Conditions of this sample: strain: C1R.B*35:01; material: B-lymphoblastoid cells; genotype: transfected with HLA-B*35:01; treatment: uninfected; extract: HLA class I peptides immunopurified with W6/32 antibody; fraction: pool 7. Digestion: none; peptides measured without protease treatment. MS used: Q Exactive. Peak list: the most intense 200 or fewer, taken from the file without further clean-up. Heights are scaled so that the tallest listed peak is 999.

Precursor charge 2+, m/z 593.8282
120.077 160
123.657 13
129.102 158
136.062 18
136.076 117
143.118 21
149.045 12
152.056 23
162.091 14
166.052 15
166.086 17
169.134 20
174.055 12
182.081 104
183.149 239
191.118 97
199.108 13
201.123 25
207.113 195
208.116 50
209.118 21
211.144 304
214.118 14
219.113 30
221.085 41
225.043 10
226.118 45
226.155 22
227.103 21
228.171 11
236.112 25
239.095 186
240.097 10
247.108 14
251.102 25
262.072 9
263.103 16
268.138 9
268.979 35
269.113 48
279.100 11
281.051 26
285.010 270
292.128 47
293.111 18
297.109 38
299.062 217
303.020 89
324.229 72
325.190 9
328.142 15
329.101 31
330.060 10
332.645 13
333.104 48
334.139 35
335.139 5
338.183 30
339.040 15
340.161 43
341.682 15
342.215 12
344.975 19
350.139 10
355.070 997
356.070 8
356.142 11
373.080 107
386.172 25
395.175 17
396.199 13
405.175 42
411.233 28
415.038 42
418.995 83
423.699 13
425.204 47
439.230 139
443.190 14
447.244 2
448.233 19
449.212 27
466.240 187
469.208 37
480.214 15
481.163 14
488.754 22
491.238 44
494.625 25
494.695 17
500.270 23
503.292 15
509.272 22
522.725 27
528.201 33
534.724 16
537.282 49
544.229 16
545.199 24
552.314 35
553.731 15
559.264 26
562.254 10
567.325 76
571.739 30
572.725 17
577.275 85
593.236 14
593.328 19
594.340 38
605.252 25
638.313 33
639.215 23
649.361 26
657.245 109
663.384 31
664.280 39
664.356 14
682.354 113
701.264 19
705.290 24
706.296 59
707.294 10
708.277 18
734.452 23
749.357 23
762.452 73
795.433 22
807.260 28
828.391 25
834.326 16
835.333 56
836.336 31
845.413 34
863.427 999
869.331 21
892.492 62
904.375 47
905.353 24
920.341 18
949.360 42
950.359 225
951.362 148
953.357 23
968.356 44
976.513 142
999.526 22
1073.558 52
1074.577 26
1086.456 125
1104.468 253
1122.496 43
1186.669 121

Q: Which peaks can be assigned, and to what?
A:
182.081 y1 +Y
297.109 y2 +D
425.204 y3 +K
638.313 y5 +NV
863.427 y7 +PQ
976.513 y8 +L
488.754 y8^2
1073.558 y9 +P
537.282 y9^2
211.144 b2 +LP
324.229 b3 +L
663.384 b6 +PQN
762.452 b7 +V
503.292 b9^2 +KD
279.100 y2-H2O
845.413 y7-H2O
423.699 y7-NH3^2
183.149 a2
734.452 a7
340.161 PQN internal
342.215 NVK internal
439.230 PQNV internal
567.325 PQNVK internal
682.354 PQNVKD internal
136.076 Imm-Y

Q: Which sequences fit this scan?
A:
1. LPLPQNVKDY (near certain)

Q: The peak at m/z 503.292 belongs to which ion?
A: Ion b9^2 is the peak at m/z 503.292: the first 9 residues (LPLPQNVKD), charge 2+.

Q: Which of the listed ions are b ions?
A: b2, b3, b6, b7 and b9.